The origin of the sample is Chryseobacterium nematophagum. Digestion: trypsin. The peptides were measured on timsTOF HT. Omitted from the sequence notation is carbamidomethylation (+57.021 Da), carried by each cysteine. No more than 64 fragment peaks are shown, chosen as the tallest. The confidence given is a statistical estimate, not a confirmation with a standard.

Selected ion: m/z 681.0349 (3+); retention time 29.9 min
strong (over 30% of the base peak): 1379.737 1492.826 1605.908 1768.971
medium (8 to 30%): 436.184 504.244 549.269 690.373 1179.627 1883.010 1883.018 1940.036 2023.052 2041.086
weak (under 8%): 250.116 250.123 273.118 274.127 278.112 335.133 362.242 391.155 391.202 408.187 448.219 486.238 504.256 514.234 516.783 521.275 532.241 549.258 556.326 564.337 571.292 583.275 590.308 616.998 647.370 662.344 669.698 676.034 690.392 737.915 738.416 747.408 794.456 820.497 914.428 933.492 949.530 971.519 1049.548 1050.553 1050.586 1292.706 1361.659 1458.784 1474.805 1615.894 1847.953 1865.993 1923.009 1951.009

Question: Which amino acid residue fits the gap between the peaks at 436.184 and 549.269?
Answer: The step is 113.085; leucine or isoleucine (L/I) has residue mass 113.084 and matches it.

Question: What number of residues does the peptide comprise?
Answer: 18 residues in total.

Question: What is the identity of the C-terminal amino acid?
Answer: K, that is, lysine.

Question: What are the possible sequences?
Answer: TGNYIISIETEKQTTSKK
Probability correct: 0.99

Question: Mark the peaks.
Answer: NY-CO internal = 250.116, b3 = 273.118, NY internal = 278.112, GNY internal = 335.133, y3 = 362.242, a4 = 408.187, b4 = 436.184, GNYI internal = 448.219, y9-H2O++ = 516.783, a5 = 521.275, b5-NH3 = 532.241, b5 = 549.269, y5 = 564.337, y10++ = 590.308, b6 = 662.344, y12++ = 690.373, y13-H2O++ = 737.915, y13-H2O++ isotope = 738.416, y14-H2O++ = 794.456, y7 = 820.497, y16-NH3++ = 933.492, y8 = 949.530, y9 = 1050.586, y10 = 1179.627, y11 = 1292.706, y12 = 1379.737, y13-H2O = 1474.805, y13 = 1492.826, y14 = 1605.908, y15 = 1768.971, y16-NH3 = 1865.993, y16 = 1883.010, y17-NH3 = 1923.009, y17 = 1940.036, p = 2041.086

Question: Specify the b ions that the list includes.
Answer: b3, b4, b5 and b6.